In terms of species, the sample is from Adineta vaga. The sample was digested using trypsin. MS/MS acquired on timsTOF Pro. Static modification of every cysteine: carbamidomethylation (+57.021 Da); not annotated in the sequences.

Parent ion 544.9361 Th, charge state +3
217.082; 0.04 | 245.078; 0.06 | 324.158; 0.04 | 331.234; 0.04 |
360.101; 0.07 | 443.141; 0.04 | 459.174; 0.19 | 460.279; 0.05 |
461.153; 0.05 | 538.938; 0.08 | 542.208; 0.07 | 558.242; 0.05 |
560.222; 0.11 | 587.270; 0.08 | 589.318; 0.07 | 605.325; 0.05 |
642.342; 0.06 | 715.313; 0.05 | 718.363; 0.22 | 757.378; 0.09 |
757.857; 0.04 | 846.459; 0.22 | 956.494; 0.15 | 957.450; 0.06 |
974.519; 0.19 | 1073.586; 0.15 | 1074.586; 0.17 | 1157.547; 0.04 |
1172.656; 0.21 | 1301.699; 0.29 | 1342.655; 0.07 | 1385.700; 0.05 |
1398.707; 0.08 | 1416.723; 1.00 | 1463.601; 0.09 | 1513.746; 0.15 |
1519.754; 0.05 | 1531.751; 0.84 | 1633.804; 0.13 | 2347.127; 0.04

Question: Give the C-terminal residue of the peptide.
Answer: It is lysine (K).

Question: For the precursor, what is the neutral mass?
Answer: 1631.786 Da = 3 × (m/z − 1.00728).

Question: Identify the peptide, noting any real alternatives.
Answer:
1) TDDEVVQKEEEAIK, probability 99%

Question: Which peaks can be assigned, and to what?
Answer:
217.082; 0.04 b2 | 245.078; 0.06 int DE | 324.158; 0.04 ? | 331.234; 0.04 y3 |
360.101; 0.07 ? | 443.141; 0.04 b4-H2O | 459.174; 0.19 int DDEV | 460.279; 0.05 y4 |
461.153; 0.05 b4 | 538.938; 0.08 precursor-H2O^3 | 542.208; 0.07 b5-H2O | 558.242; 0.05 ? |
560.222; 0.11 b5 | 587.270; 0.08 b10^2 | 589.318; 0.07 y5 | 605.325; 0.05 ? |
642.342; 0.06 y11-H2O^2 | 715.313; 0.05 ? | 718.363; 0.22 y6 | 757.378; 0.09 y13-H2O^2 |
757.857; 0.04 ? | 846.459; 0.22 y7 | 956.494; 0.15 ? | 957.450; 0.06 ? |
974.519; 0.19 y8 | 1073.586; 0.15 y9 | 1074.586; 0.17 y9+i | 1157.547; 0.04 ? |
1172.656; 0.21 y10 | 1301.699; 0.29 y11 | 1342.655; 0.07 ? | 1385.700; 0.05 ? |
1398.707; 0.08 y12-H2O | 1416.723; 1.00 y12 | 1463.601; 0.09 ? | 1513.746; 0.15 y13-H2O |
1519.754; 0.05 ? | 1531.751; 0.84 y13 | 1633.804; 0.13 ? | 2347.127; 0.04 ?

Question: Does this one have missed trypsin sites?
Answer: 1; cleavage was missed after K8.

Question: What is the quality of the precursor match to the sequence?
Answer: The error is -1.6 ppm, given a calculated m/z of 544.9369.

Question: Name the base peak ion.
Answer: The peak at m/z 1416.723 is the ion y12, which here means the last 12 residues (DEVVQKEEEAIK), charge 1+.

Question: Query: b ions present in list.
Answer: b2, b4, b5 and b10.